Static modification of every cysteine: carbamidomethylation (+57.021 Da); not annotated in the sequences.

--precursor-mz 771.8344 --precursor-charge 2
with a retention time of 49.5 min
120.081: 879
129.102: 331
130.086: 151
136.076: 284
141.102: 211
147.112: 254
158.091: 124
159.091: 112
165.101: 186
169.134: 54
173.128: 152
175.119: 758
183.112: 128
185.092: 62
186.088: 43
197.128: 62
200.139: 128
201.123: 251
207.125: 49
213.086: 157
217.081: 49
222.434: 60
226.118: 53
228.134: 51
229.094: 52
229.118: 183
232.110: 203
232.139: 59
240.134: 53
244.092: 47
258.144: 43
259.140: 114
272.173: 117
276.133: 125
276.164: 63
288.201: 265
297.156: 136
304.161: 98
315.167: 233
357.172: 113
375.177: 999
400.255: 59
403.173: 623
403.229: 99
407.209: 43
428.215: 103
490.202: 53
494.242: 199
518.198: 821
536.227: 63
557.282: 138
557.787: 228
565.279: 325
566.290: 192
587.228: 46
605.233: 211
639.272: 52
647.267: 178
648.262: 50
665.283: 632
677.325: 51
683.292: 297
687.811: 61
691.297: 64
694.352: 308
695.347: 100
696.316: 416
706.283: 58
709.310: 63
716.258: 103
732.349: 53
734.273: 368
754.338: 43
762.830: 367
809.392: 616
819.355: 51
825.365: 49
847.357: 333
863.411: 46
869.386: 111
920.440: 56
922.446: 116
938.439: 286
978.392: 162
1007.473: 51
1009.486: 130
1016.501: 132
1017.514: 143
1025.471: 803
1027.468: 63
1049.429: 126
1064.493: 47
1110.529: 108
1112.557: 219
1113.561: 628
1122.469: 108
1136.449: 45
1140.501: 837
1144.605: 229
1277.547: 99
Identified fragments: 375.177 -> a4, 1140.501 -> y10, 518.198 -> b5, 1025.471 -> y9, 175.119 -> y1, 403.173 -> b4, 809.392 -> y7, 696.316 -> y6, 734.273 -> b7, 762.830 -> precursor-H2O++, 847.357 -> b8, 565.279 -> y5, 938.439 -> y8, 605.233 -> b6, 494.242 -> y4, 978.392 -> b9, 1049.429 -> b10, 158.091 -> y1-NH3, 259.140 -> y2-NH3, 716.258 -> b7-H2O, 1277.547 -> y11, 276.164 -> y2, 687.811 -> y12++, 920.440 -> y8-H2O, 490.202 -> a5, 639.272 -> y11++, 1007.473 -> y9-H2O, 217.081 -> int. SE, 587.228 -> b6-H2O, 1136.449 -> b11, 407.209 -> y3
Top candidate: [Gln->pyro-Glu]-QGPHDSELMASMTR, probability 0.99
Modified residues: cyclisation to pyroglutamate on the N-terminus; Formula: C62H99N19O23S2; Taxon: Mus musculus; Precursor neutral mass: 1541.654 Da; Order taken from the database: Q1-G2

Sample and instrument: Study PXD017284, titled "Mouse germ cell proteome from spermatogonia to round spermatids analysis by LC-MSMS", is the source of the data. The specimen is from Mus musculus. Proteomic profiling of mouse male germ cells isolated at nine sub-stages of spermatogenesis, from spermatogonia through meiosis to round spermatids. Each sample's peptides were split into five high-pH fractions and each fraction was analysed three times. Experimental condition: material: male germ cells; time: round spermatids; fraction: fraction 1. For digestion, trypsin was used. These are HCD spectra acquired on Q Exactive HF.